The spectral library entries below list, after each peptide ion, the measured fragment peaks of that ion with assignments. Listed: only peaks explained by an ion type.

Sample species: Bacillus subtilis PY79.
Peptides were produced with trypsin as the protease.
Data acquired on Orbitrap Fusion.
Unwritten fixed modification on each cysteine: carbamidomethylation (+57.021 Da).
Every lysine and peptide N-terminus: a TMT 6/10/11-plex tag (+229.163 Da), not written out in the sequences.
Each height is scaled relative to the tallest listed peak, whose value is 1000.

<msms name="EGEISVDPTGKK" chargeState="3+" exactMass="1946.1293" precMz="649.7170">
<peak_mz>230.1709 331.2192 359.2141 376.2772 416.2360 517.2841 545.2794 630.3696 658.3656 717.4011 727.3862 745.3964 790.5579 816.4654 844.4648 891.6074 959.4919 970.6490 988.6597 1103.6871 1289.7875 1947.1423</peak_mz>
<relInt>415 52 73 202 29 59 201 29 103 24 36 121 77 21 36 72 453 31 1000 51 38 377</relInt>
<assignment>"intact tag" "a1" "b1" "y1" "b2" "a3" "b3" "a4" "b4" "a5" "b5-H2O" "b5" "y3" "a6" "b6" "y4" "b7" "y5-H2O" "y5" "y6" "y8" "precursor"</assignment>
</msms>
Estimated probability: 0.99